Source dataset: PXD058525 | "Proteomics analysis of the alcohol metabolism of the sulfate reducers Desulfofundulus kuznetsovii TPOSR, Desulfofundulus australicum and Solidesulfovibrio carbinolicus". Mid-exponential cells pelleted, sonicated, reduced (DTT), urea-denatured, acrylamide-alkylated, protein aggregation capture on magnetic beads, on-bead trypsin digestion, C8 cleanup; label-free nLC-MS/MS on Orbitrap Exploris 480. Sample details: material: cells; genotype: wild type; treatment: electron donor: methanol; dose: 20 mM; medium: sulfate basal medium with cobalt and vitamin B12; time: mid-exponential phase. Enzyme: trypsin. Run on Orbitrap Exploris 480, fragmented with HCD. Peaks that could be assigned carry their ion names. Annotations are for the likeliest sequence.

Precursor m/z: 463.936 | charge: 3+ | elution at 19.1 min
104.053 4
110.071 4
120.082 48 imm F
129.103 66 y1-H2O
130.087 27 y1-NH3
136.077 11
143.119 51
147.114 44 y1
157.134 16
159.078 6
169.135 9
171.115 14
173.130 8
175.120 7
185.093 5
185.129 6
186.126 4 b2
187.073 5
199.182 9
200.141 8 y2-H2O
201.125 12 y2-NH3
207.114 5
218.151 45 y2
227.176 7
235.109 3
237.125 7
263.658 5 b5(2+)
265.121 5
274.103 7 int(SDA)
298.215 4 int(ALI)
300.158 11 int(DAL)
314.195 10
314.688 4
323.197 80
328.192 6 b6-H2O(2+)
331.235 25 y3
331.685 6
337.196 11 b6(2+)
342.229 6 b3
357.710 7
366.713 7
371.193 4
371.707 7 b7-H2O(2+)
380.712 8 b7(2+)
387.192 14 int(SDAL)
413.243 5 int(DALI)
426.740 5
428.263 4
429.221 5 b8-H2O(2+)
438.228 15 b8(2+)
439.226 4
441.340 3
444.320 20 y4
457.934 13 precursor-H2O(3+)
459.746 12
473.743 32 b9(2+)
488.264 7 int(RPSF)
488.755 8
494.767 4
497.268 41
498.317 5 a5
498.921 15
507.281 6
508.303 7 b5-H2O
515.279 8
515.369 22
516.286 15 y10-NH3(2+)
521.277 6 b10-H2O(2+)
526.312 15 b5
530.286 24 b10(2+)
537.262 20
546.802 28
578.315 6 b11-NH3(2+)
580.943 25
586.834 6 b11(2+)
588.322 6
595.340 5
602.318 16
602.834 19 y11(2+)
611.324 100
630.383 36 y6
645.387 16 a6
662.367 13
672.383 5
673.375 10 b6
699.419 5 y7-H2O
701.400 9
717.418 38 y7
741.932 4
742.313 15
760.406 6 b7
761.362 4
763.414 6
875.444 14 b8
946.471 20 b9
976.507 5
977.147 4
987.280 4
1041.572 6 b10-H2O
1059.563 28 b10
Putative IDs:
#1 GKRPSFSDALIAK (99%)
Monoisotopic mass: 1388.7776 Da; Intensity explained: 51%; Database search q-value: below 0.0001; Protein: indole-3-glycerol-phosphate synthase (C3Y92_17765, A0A4V0YR91); Order taken from the database: G1-K2, P4-S5